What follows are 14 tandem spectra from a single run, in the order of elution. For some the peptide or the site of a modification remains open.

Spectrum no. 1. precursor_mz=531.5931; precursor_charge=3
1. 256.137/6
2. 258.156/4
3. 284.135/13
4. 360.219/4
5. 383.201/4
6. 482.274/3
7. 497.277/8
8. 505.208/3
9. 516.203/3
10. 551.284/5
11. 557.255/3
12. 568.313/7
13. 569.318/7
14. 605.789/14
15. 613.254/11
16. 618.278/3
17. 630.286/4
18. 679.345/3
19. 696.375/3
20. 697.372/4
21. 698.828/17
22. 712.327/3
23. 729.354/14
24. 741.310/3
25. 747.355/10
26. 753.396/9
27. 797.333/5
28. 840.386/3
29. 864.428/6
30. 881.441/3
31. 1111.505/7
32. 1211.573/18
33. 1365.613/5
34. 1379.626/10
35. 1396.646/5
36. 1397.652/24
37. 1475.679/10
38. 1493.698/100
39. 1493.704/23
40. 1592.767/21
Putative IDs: no reliable match

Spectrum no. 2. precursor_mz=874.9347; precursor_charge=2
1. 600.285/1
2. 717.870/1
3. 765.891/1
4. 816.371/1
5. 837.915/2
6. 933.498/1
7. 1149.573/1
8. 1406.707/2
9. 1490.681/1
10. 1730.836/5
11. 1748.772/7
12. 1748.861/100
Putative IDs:
1. NLDKESEPDIYNAIK	0.60
Peak identities: 816.371: b7; 933.498: y8; 1149.573: y10; 1406.707: y12; 1748.861: parent

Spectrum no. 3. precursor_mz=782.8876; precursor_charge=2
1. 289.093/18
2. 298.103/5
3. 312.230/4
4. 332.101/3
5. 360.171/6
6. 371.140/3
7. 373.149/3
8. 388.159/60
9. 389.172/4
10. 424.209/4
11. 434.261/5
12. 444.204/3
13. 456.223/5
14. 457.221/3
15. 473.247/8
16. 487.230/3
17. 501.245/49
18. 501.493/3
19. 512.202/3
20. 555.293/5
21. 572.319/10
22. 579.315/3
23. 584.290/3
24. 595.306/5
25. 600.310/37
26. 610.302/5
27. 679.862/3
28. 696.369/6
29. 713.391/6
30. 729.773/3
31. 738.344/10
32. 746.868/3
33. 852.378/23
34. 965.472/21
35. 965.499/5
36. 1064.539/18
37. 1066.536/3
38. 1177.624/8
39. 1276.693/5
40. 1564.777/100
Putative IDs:
1. (+43.01)-MNVLVINC(+57.02)GSSSLK	0.90
Peak identities: 289.093: b2; 332.101: int(NC(+57.02)G); 360.171: a3; 371.140: b3-17; 388.159: b3; 434.261: y4; 487.230: int(VINC(+57.02)); 501.245: b4; 572.319: a5; 600.310: b5; 696.369: b6-17; 713.391: b6; 738.344: y7; 852.378: y8; 965.472: y9; 1064.539: y10; 1177.624: y11; 1276.693: y12; 1564.777: parent

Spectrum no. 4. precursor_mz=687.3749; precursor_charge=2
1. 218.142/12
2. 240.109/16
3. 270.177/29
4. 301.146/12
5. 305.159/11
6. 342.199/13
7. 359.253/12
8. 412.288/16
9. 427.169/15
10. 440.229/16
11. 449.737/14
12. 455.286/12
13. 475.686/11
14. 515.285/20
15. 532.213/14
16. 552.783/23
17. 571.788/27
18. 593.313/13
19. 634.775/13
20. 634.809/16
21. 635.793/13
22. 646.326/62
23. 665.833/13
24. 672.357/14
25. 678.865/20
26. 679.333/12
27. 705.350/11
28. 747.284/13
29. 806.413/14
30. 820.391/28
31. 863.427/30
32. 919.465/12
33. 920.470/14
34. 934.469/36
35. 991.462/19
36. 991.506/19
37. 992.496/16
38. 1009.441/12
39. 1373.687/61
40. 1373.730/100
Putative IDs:
1. VGIIGAGTMGQ(+0.98)GIAK	0.65
Peak identities: 270.177: b3; 552.783: y12^2+; 678.865: parent-17^2+; 705.350: y7; 806.413: y8; 863.427: y9; 934.469: y10; 991.506: y11

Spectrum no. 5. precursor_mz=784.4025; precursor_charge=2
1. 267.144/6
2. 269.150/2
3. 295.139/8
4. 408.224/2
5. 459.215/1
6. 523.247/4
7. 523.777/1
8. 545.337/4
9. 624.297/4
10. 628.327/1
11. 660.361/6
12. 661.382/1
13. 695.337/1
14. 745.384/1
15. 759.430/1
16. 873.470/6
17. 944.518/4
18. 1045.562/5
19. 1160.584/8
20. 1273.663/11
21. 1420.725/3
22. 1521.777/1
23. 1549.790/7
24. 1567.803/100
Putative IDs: no peptide assigned

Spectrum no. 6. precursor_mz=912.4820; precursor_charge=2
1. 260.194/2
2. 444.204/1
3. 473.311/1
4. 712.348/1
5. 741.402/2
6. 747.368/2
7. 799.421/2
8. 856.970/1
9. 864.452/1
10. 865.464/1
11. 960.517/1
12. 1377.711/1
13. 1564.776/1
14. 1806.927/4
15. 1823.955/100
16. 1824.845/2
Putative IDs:
1. NLDTLLH(+57.02)PQFDAAALK	0.35
Peak identities: 260.194: y2; 444.204: b4; 473.311: y5; 741.402: y13^2+; 747.368: b13^2+; 864.452: b7; 960.517: y9; 1564.776: b14; 1823.955: parent

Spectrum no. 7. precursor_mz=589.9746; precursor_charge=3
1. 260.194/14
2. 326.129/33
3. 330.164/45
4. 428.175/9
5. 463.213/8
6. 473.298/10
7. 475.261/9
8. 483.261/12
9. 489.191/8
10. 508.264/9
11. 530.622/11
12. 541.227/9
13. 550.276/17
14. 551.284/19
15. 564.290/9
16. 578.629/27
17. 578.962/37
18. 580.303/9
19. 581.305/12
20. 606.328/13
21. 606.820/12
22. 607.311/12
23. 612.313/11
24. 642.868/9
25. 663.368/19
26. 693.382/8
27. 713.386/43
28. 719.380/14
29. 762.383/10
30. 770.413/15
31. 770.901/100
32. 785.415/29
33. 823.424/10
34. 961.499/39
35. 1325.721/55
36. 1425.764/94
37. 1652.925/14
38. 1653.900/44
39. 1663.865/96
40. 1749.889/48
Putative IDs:
1. NLDTLLHPQ(+0.98)FDAAALK	0.75
Peak identities: 260.194: y2; 326.129: b3-17; 330.164: int(LDT); 508.264: b9-18^2+; 606.328: y11^2+; 713.386: y13^2+; 762.383: y14-17^2+; 770.901: y14^2+; 961.499: y9; 1425.764: y13; 1653.900: y15

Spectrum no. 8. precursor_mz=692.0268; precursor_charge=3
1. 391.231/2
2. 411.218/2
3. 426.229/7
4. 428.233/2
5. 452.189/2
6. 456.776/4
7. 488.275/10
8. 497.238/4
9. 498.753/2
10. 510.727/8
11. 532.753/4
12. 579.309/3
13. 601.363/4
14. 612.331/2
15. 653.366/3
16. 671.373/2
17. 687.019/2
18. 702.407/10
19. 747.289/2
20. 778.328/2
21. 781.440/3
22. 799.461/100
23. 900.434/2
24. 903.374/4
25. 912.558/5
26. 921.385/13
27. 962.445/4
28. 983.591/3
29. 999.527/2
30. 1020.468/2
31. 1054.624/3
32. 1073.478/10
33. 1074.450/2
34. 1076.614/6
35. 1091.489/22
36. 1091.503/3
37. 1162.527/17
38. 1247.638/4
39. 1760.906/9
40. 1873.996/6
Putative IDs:
1. EALGEENVGVAALPTINIGGK, carrying a sodium ion in place of a proton (+21.982 Da) at an undetermined site	0.90
Peak identities: 391.231: y8-18^2+; 456.776: y9^2+; 488.275: y5; 601.363: y6; 702.407: y7; 747.289: b7-18; 781.440: y8-18; 799.461: y8; 903.374: b9-18; 912.558: y9; 921.385: b9; 983.591: y10; 1020.468: b10; 1054.624: y11; 1073.478: b11-18; 1074.450: b11-17; 1091.503: b11; 1162.527: b12; 1760.906: y18; 1873.996: y19

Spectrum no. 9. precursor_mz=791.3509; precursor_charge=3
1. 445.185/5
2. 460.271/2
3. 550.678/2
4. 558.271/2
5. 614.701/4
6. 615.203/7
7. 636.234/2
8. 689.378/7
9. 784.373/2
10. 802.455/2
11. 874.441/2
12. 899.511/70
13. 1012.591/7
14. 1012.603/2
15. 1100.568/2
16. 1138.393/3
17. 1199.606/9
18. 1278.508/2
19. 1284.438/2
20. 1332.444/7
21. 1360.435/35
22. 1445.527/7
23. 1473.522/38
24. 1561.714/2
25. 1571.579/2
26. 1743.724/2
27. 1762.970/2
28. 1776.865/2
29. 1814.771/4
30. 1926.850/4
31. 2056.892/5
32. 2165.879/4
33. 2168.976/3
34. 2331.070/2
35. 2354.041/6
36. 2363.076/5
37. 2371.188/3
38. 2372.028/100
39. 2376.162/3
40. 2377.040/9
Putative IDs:
1. SDIEIAQEC(+57.02)EM(+15.99)LPITQIAEK + a calcium ion in place of two protons (+37.947 Da) (site open)	0.40
Peak identities: 445.185: b4; 460.271: y4; 558.271: b5; 689.378: y6; 802.455: y7; 899.511: y8; 1012.603: y9; 1360.435: b11; 1473.522: b12; 1743.724: y14; 1814.771: y15; 2056.892: y17; 2372.028: parent

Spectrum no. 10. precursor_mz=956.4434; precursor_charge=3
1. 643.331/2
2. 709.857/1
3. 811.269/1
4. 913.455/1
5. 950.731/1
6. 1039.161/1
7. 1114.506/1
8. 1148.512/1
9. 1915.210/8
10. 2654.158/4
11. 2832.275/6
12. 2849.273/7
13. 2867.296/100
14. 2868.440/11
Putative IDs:
1. LTTAANAGDYSTLPDIVLMQDNSYQK and a potassium ion in place of a proton (+37.956 Da), position not fixed by the fragments	0.40
Peak identities: 643.331: b7; 1148.512: y20^2+

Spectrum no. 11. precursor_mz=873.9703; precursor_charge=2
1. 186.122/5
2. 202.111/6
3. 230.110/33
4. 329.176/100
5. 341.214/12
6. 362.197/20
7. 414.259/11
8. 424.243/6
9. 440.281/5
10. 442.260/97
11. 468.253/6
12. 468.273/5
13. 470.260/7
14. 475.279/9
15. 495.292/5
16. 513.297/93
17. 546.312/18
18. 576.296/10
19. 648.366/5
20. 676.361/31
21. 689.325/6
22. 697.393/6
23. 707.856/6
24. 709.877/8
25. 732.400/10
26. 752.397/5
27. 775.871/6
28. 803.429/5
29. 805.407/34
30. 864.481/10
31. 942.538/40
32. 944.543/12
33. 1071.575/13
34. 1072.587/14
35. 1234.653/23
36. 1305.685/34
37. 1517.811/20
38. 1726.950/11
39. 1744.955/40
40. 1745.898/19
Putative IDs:
1. (+57.02)-TAVIAYEPIWAIGTGK	0.75
Peak identities: 186.122: y2-18; 230.110: b2; 329.176: b3; 362.197: y4; 424.243: b4-18; 442.260: b4; 468.253: int(PIWA); 475.279: y5; 495.292: b5-18; 513.297: b5; 546.312: y6; 648.366: a6; 676.361: b6; 709.877: y13^2+; 732.400: y7; 805.407: b7; 942.538: y9; 1071.575: y10; 1072.587: y10 isotope; 1234.653: y11; 1305.685: y12; 1517.811: y14

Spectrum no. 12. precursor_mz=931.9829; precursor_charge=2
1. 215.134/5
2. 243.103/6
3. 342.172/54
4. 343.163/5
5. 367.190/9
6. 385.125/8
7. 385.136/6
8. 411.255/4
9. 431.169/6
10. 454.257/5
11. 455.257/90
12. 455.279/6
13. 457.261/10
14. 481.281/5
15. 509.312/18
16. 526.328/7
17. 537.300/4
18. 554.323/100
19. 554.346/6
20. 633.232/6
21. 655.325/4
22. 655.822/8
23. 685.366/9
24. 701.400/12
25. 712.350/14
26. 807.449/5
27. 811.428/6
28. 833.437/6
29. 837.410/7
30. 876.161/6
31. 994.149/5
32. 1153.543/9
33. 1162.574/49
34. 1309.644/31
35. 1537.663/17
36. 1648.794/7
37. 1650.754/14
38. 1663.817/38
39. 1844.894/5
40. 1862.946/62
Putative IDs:
1. (+57.02)-ANVLVFPDLDAGNIGYK	0.40
Peak identities: 342.172: b3; 367.190: y3; 455.257: b4; 537.300: b5-17; 554.323: b5; 655.325: y12^2+; 701.400: b6; 837.410: y8; 1162.574: y11; 1309.644: y12

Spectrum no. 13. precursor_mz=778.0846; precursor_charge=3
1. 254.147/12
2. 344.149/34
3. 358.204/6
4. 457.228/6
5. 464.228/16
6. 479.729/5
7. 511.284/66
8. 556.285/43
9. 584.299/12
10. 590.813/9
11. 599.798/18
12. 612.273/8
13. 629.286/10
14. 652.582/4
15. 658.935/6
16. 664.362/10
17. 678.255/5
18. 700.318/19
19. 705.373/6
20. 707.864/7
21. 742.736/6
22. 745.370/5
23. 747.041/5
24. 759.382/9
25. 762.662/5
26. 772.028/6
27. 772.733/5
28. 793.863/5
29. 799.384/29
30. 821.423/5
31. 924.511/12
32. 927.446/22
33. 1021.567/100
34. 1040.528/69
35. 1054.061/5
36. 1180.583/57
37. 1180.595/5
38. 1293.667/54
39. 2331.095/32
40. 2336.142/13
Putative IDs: unidentified

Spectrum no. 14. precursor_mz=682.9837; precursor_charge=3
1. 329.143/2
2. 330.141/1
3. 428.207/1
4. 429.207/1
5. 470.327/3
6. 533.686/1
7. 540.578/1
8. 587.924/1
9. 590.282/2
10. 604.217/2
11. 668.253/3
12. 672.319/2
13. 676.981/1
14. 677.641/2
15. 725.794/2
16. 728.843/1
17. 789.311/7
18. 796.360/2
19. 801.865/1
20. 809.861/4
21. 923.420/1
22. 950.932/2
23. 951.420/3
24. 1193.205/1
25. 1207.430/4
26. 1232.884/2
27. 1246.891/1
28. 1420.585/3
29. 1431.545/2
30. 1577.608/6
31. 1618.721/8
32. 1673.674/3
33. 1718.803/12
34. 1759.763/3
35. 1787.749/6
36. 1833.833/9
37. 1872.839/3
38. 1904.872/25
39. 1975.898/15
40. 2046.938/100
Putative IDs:
1. AAADVYMFANDQLEPLIK + a calcium ion in place of two protons (+37.947 Da) (site open)	0.90
Peak identities: 329.143: b4; 428.207: b5; 470.327: y4; 676.981: parent-18^3+; 728.843: y12^2+; 801.865: y13-17^2+; 1207.430: b11; 1431.545: b13-17; 1577.608: b14; 1718.803: y14; 1759.763: a16; 1787.749: b16; 1833.833: y15; 1904.872: y16; 1975.898: y17; 2046.938: parent

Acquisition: Protease: trypsin.